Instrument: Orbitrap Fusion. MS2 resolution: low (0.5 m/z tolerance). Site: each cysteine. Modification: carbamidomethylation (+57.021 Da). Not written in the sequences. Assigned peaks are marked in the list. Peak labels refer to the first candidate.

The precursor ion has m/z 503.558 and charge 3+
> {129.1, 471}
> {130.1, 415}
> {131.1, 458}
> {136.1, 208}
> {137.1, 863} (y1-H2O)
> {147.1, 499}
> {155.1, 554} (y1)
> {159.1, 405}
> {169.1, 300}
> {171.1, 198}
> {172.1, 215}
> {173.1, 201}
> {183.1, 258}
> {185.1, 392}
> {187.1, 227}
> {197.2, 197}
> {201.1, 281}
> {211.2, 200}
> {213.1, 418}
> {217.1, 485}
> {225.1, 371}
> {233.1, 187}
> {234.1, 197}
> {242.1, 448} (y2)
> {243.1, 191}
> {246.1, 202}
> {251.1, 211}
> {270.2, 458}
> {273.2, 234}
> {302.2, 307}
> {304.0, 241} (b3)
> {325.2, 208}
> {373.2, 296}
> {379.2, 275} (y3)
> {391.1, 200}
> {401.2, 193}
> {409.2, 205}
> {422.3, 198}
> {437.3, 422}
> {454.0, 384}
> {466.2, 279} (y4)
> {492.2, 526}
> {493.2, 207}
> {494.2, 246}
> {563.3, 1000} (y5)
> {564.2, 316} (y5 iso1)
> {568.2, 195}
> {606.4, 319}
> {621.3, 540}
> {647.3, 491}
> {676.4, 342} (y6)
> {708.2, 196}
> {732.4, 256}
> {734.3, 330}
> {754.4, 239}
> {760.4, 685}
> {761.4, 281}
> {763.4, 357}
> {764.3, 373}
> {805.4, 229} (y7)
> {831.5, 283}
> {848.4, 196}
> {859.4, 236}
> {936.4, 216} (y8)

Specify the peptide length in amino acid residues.
Peptide length = 14 residues.

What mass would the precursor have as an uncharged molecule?
It comes to 1507.652 Da, via (m/z − 1.00728) × 3.

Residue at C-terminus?
Lysine, symbol K.

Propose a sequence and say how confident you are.
GDMGPDMELPSHSK[+8.0142]
ID confidence: very strong, 99%
Other contenders: none

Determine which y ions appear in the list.
y1, y2, y3, y4, y5, y6, y7 and y8.

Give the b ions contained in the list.
b3.

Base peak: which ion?
m/z 563.3: y5, the last 5 residues (PSHSK), charge 1+.